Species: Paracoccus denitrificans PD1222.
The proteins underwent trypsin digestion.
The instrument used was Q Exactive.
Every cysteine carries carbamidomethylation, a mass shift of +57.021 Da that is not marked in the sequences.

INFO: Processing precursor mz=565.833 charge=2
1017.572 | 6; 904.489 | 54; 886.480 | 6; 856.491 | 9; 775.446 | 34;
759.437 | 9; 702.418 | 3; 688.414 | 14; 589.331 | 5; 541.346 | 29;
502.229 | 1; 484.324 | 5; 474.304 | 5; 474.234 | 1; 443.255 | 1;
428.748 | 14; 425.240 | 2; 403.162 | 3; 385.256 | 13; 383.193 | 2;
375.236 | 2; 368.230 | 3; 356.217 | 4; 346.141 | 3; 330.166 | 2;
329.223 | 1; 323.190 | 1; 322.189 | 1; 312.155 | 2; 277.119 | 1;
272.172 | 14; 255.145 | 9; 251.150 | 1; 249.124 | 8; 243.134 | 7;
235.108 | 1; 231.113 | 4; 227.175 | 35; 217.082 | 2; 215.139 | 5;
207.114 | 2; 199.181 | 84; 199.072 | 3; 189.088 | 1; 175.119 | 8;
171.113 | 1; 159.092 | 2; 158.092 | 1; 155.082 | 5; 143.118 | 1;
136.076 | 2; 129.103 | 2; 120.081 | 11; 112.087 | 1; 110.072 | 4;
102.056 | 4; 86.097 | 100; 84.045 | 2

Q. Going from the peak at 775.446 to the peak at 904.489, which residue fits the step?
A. The two peaks differ by 129.043; this matches glutamate (E), residue mass 129.043.

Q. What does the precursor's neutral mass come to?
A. A neutral mass of 1129.651 Da follows from (m/z − 1.00728) × 2.

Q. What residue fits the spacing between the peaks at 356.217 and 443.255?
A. The gap amounts to 87.038; the matching residue is serine (S) at residue mass 87.032.

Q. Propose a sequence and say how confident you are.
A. LLESFGVLPR
Probability: 99%

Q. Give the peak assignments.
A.
y1+ 175.119
y2+ 272.172
y3+ 385.256
y4+ 484.324
y5+ 541.346
y6+ 688.414
y7+ 775.446
y8+ 904.489
y9+ 1017.572
b2+ 227.175
b3+ 356.217
b4+ 443.255
y1-NH3+ 158.092
y2-NH3+ 255.145
y3-NH3+ 368.230
y8-H2O+ 886.480
b4-H2O+ 425.240
a2+ 199.181
ES-CO internal 189.088
ES-H2O internal 199.072
SF-CO internal 207.114
LE-CO internal 215.139
ES internal 217.082
SF internal 235.108
LE internal 243.134
LES-H2O internal 312.155
LES internal 330.166
E-H2O immonium 84.045
L/I immonium 86.097
E immonium 102.056
R-NH3 immonium 112.087
F immonium 120.081
Probable co-eluting peptide: EFPGLDVSLR/2 at m/z 566.80, with b2+ 277.119, y3+ 375.236, y4+ 474.304, y5+ 589.331, y6+ 702.418, y7+ 759.437, y8+ 856.491